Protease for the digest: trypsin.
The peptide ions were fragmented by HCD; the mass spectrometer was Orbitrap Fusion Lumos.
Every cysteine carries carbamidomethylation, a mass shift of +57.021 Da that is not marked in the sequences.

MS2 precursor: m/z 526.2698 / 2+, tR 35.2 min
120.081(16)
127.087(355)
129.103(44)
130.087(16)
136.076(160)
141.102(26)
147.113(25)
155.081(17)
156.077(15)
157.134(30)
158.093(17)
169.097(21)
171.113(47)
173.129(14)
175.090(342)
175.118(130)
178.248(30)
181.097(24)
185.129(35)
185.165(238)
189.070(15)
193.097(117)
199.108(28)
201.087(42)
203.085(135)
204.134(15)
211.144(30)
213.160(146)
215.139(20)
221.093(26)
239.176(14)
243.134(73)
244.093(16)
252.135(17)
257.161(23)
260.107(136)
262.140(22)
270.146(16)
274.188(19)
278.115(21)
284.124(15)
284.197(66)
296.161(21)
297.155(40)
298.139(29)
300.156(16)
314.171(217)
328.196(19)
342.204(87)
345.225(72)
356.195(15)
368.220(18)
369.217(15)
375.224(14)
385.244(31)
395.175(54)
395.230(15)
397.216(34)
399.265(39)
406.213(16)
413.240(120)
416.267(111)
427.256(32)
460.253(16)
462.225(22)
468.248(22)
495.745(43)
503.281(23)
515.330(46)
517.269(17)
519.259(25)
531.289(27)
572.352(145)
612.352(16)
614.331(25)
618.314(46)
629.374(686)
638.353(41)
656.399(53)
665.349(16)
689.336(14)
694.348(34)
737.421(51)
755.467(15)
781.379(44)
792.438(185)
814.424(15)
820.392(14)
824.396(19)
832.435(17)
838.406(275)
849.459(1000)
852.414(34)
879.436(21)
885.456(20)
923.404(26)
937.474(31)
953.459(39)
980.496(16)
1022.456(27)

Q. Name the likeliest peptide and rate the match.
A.
  AMGYGGVAAVR [0.99]

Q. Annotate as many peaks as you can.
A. {"imm(Y)": 136.076, "y1-NH3": 158.093, "VA internal": 171.113, "a2": 175.090, "y1": 175.118, "MG internal": 189.070, "GY-CO internal": 193.097, "b2": 203.085, "GY internal": 221.093, "y2-NH3": 257.161, "b3": 260.107, "y2": 274.188, "GYG internal": 278.115, "y3-NH3": 328.196, "y3": 345.225, "y4": 416.267, "y5": 515.330, "p-H2O^2+": 517.269, "y6": 572.352, "y7-NH3": 612.352, "y7": 629.374, "y8": 792.438, "y9-NH3": 832.435, "y9": 849.459, "y10": 980.496}
Likely also present: LVGSYADAVR/2 at m/z 525.78, with b2 213.160, y4 460.253, y5 531.289, y6 694.348, y8 838.406, y9 937.474